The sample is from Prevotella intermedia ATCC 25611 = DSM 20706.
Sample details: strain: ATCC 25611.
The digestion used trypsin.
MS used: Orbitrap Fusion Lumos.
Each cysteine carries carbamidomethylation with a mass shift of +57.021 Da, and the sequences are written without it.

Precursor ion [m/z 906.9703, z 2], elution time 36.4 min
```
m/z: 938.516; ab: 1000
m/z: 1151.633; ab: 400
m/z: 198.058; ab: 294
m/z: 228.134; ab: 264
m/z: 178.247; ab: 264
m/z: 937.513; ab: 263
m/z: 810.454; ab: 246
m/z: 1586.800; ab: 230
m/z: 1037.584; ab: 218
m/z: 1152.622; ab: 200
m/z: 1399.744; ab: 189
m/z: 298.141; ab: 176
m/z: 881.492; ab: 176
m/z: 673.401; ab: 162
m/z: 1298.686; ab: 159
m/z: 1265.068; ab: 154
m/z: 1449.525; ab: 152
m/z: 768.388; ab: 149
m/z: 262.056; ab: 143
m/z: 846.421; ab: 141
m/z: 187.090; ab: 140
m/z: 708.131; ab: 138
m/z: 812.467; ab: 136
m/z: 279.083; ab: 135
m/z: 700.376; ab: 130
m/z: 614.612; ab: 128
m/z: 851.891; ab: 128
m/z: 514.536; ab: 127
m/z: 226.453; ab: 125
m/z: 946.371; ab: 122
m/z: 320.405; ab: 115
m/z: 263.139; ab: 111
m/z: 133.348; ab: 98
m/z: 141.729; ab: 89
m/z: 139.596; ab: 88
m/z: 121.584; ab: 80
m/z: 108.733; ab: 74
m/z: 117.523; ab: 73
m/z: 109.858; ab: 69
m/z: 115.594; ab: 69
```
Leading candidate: VQADTFNVGAHSILANR
Estimated confidence: firm, 99%
Calculated monoisotopic mass: 1811.9278 Da
Matched intensity: 41%
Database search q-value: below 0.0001
Measured neutral mass: 1811.926 Da
Assigned peaks:
- 673.401: y(6)
- 810.454: y(7)
- 881.492: y(8)
- 938.516: y(9)
- 1037.584: y(10)
- 1151.633: y(11)
- 1298.686: y(12)
- 1399.744: y(13)
- 700.376: y(13)++
- 228.134: b(2)